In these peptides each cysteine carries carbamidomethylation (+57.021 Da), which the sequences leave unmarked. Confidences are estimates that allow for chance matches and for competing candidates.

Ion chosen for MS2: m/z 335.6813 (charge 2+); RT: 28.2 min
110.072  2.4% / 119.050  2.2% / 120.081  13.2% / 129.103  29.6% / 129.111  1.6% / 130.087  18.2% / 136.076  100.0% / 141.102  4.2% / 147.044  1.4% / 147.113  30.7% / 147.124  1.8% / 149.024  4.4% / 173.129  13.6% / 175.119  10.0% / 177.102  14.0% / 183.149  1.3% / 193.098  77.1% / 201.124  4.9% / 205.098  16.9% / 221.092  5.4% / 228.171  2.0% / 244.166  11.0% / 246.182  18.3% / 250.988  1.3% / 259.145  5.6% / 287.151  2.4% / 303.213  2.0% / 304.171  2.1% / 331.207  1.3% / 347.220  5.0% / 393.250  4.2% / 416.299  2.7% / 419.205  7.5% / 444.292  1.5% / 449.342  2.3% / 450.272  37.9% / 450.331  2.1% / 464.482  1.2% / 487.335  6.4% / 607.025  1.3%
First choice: GYGFVK (95%)
Elemental formula: C33H47N7O8
Monoisotopic mass: 669.3486 Da
Share of listed intensity explained: 78%
Protein match: tRNA selenocysteine 1-associated protein 1 (TRNAU1AP, Q9NX07)
Location: 138-143
Taxon: Homo sapiens
Observed mass: 669.348 Da
Order not fixed by the main ion series: G1-Y2
Fragment assignments:
147.113 y(1)
246.182 y(2)
393.250 y(3)
450.272 y(4)
221.092 b(2)
129.103 y(1)-H2O
130.087 y(1)-NH3
228.171 y(2)-H2O
193.098 a(2)
177.102 int GF-CO
205.098 int GF
120.081 imm F
136.076 imm Y

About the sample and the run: Material from Homo sapiens was analysed. The proteins underwent trypsin digestion. Which fragmentation method? HCD.